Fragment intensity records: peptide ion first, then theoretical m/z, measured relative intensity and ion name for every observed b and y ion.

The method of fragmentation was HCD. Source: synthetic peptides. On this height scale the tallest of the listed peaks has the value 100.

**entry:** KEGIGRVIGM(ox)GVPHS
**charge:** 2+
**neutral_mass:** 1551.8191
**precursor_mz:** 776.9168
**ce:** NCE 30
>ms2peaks
m/z:243.11 | abundance:16 | ion:y(2) / m/z:258.14 | abundance:1 | ion:b(2) / m/z:340.16 | abundance:100 | ion:y(3) / m/z:428.25 | abundance:1 | ion:b(4) / m/z:496.25 | abundance:2 | ion:y(5)
m/z:557.81 | abundance:5 | ion:b(11)^2+ / m/z:607.34 | abundance:13 | ion:b(12)^2+ / m/z:641.37 | abundance:2 | ion:b(6) / m/z:648.35 | abundance:6 | ion:y(13)^2+ / m/z:655.87 | abundance:4 | ion:b(13)^2+
m/z:700.31 | abundance:2 | ion:y(7) / m/z:712.87 | abundance:3 | ion:y(14)^2+ / m/z:724.40 | abundance:20 | ion:b(14)^2+ / m/z:740.44 | abundance:2 | ion:b(7) / m/z:853.53 | abundance:5 | ion:b(8)
m/z:910.55 | abundance:2 | ion:b(9) / m/z:1057.58 | abundance:2 | ion:b(10) / m/z:1114.60 | abundance:3 | ion:b(11) / m/z:1125.58 | abundance:1 | ion:y(11) / m/z:1213.67 | abundance:45 | ion:b(12)
$$$$

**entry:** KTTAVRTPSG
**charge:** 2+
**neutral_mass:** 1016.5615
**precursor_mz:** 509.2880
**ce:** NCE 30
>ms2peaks
m/z:230.15 | abundance:14 | ion:b(2) / m/z:260.12 | abundance:8 | ion:y(3) / m/z:331.20 | abundance:2 | ion:b(3) / m/z:402.23 | abundance:3 | ion:b(4) / m/z:471.77 | abundance:4 | ion:b(9)^2+
m/z:517.27 | abundance:10 | ion:y(5) / m/z:616.34 | abundance:15 | ion:y(6) / m/z:687.38 | abundance:22 | ion:y(7) / m/z:758.45 | abundance:5 | ion:b(7) / m/z:788.43 | abundance:93 | ion:y(8)
m/z:889.47 | abundance:100 | ion:y(9)
$$$$

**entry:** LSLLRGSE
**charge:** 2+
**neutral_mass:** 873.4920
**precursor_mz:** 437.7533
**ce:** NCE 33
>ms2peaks
m/z:148.06 | abundance:4 | ion:y(1) / m/z:201.12 | abundance:16 | ion:b(2) / m/z:235.09 | abundance:1 | ion:y(2) / m/z:314.21 | abundance:1 | ion:b(3) / m/z:337.70 | abundance:2 | ion:y(6)^2+
m/z:448.22 | abundance:11 | ion:y(4) / m/z:561.30 | abundance:37 | ion:y(5) / m/z:674.38 | abundance:65 | ion:y(6) / m/z:727.45 | abundance:1 | ion:b(7) / m/z:761.42 | abundance:100 | ion:y(7)
$$$$

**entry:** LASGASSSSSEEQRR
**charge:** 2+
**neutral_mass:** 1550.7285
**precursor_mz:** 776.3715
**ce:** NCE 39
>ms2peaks
m/z:175.12 | abundance:87 | ion:y(1) / m/z:185.13 | abundance:67 | ion:b(2) / m/z:272.16 | abundance:12 | ion:b(3) / m/z:329.18 | abundance:18 | ion:b(4) / m/z:331.22 | abundance:7 | ion:y(2)
m/z:400.22 | abundance:14 | ion:b(5) / m/z:446.22 | abundance:8 | ion:y(7)^2+ / m/z:459.28 | abundance:37 | ion:y(3) / m/z:487.25 | abundance:3 | ion:b(6) / m/z:489.73 | abundance:12 | ion:y(8)^2+
m/z:533.25 | abundance:14 | ion:y(9)^2+ / m/z:574.28 | abundance:3 | ion:b(7) / m/z:576.77 | abundance:21 | ion:y(10)^2+ / m/z:588.32 | abundance:22 | ion:y(4) / m/z:612.28 | abundance:13 | ion:y(11)^2+
m/z:640.79 | abundance:32 | ion:y(12)^2+ / m/z:684.31 | abundance:100 | ion:y(13)^2+ / m/z:719.83 | abundance:59 | ion:y(14)^2+ / m/z:891.43 | abundance:16 | ion:y(7) / m/z:1065.49 | abundance:8 | ion:y(9)
m/z:1093.46 | abundance:8 | ion:b(12) / m/z:1152.52 | abundance:18 | ion:y(10) / m/z:1223.56 | abundance:3 | ion:y(11) / m/z:1280.58 | abundance:3 | ion:y(12) / m/z:1367.61 | abundance:3 | ion:y(13)
m/z:1377.62 | abundance:12 | ion:b(14)
$$$$

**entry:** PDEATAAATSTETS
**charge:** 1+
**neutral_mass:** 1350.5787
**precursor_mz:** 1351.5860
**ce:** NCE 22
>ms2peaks
m/z:342.13 | abundance:6 | ion:b(3) / m/z:413.17 | abundance:10 | ion:b(4) / m/z:514.21 | abundance:7 | ion:b(5) / m/z:585.25 | abundance:26 | ion:b(6) / m/z:656.29 | abundance:70 | ion:b(7)
m/z:696.30 | abundance:12 | ion:y(7) / m/z:727.33 | abundance:77 | ion:b(8) / m/z:767.34 | abundance:29 | ion:y(8) / m/z:828.37 | abundance:79 | ion:b(9) / m/z:838.38 | abundance:14 | ion:y(9)
m/z:915.41 | abundance:37 | ion:b(10) / m/z:939.43 | abundance:18 | ion:y(10) / m/z:1016.45 | abundance:25 | ion:b(11) / m/z:1145.50 | abundance:100 | ion:b(12) / m/z:1246.54 | abundance:85 | ion:b(13)
$$$$